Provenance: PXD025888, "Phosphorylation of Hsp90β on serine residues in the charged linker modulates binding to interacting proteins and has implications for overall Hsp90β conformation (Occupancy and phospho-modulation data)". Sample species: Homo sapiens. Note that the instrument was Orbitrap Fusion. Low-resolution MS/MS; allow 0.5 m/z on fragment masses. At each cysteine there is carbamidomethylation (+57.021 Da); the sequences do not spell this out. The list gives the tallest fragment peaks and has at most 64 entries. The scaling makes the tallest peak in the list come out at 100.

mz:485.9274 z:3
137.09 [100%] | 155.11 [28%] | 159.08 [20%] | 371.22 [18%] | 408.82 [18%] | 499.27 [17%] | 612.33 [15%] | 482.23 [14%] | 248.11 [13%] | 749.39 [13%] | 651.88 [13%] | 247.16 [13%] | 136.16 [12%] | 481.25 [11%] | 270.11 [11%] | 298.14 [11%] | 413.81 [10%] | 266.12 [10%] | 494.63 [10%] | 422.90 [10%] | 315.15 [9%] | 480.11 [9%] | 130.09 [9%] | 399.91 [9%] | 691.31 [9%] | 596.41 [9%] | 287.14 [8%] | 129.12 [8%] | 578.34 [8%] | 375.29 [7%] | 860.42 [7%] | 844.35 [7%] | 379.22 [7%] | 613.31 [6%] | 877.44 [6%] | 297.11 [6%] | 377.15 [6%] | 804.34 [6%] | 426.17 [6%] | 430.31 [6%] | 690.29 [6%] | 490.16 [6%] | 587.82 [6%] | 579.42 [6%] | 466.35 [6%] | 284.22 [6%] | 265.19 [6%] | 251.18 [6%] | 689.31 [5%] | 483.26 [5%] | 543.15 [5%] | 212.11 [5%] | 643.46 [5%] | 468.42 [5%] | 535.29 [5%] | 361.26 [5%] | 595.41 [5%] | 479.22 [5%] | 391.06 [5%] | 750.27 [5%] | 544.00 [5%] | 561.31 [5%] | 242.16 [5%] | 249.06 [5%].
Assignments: 155.11 (y1) | 284.22 (y2) | 371.22 (y3) | 499.27 (y4) | 612.33 (y5) | 749.39 (y6) | 375.29 (y6++) | 877.44 (y7) | 596.41 (y9++) | 265.19 (b2) | 844.35 (b6) | 422.90 (b6++) | 479.22 (b7++) | 137.09 (y1-H2O) | 266.12 (y2-H2O) | 481.25 (y4-H2O) | 482.23 (y4-NH3) | 860.42 (y7-NH3) | 247.16 (b2-H2O) | 248.11 (b2-NH3) | 561.31 (b4-H2O) | 689.31 (b5-H2O) | 690.29 (b5-NH3) | 413.81 (b6-H2O++) | 480.11 (prec-H2O+++) | 159.08 (Imm-W) | 483.26 (y4-NH3 13C) | 613.31 (y5 13C) | 750.27 (y6 13C)
What it could be:
* K[Label:13C(6)15N(2)]QWQQHIQSEK[Label:13C(6)15N(2)], 99%
PTMs: a heavy SILAC label on K1 and a heavy SILAC label on K11
Monoisotopic mass: 1454.7601 Da
Precursor mass error: +0.2 ppm
Matched intensity: 60%
Protein: Zinc finger CCCH domain-containing protein 7B (ZC3H7B, Q9UGR2)
Position in protein: 855-865
Organism: Homo sapiens
Neutral mass: 1454.760 Da